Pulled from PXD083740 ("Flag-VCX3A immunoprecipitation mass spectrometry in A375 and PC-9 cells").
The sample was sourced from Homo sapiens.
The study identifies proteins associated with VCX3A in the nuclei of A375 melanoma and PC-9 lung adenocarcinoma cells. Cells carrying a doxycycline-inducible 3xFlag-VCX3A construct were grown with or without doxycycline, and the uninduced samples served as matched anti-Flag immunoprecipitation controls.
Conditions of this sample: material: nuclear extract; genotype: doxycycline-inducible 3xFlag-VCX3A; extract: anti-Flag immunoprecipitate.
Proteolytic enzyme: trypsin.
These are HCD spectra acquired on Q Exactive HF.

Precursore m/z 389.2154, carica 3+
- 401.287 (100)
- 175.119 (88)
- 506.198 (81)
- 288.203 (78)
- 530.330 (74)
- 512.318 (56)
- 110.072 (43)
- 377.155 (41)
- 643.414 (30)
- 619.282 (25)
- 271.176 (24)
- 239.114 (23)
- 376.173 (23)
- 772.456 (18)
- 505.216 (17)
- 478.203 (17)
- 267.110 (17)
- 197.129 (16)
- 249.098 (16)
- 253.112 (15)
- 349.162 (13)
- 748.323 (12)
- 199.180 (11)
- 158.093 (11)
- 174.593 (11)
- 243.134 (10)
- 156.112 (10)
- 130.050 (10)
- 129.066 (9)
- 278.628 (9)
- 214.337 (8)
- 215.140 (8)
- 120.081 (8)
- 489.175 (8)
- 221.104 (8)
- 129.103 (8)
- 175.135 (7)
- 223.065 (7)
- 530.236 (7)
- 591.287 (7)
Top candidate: QQHELELLR, 99%
Calculated monoisotopic mass: 1164.6251 Da
Precursor mass error: -0.6 ppm
Intensity explained: 82%
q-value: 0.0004
Source protein: Pericentrin (PCNT, O95613)
Location: 299-307
Taxon: Homo sapiens
Observed mass: 1164.624 Da
Residues the ladder does not order: Q1-H3
Explained peaks:
  401.287 y3
  175.119 y1
  506.198 b4-NH3
  288.203 y2
  530.330 y4
  512.318 y4-H2O
  110.072 H immonium
  377.155 b3-NH3
  643.414 y5
  619.282 b5-NH3
  271.176 y2-NH3
  239.114 b2-H2O
  376.173 b3-H2O
  772.456 y6
  505.216 b4-H2O
  267.110 int(HE)
  249.098 int(HE-H2O)
  253.112 b4-H2O^2
  748.323 b6-NH3
  158.093 y1-NH3
  243.134 int(EL)
  215.140 int(EL-CO)